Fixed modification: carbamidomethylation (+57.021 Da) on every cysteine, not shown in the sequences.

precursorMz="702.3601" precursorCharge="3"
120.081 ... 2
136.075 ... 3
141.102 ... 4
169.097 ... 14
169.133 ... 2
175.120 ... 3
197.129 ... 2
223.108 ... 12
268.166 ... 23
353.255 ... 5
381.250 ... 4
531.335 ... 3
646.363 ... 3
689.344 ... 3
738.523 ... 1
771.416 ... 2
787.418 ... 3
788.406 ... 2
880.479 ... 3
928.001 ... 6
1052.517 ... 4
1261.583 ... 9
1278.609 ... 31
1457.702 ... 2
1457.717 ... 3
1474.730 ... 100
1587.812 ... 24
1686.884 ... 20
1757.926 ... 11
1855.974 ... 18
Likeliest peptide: SYPAVIPVPESFGDDSLRR (confidence 0.99)
Modified residues: none
Formula: C94H145N25O30
Share of listed intensity explained: 89%
Cleavages seen: 11 of 18
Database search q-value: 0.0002
Measured neutral mass: 2104.058 Da
Residues whose order the peaks leave open: S1-Y2, P9-E10, S11-D14, S16-R18
Marked peaks: 120.081 [imm F] | 136.075 [imm Y] | 141.102 [int. PA-CO] | 169.097 [int. PA] | 169.133 [int. PV-CO] | 175.120 [y1] | 197.129 [int. PV] | 223.108 [a2] | 268.166 [int. PAV] | 381.250 [int. PAVI] | 531.335 [y4] | 646.363 [y5] | 689.344 [y12++] | 928.001 [y17++] | 1052.517 [y9] | 1261.583 [y11-NH3] | 1278.609 [y11] | 1457.702 [y13-NH3] | 1474.730 [y13] | 1587.812 [y14] | 1686.884 [y15] | 1757.926 [y16]

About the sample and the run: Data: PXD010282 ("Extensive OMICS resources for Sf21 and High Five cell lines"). The study's record names Spodoptera frugiperda and Trichoplusia ni. Sample details: strain: High Five; material: cells; extract: tryptic peptides, high pH reversed-phase prefractionated; method: MaxQuant Andromeda peak list, HCD FTMS. Enzyme used for proteolysis: trypsin. Fragment peaks have been charge-reduced to 1+ wherever their charge could be determined.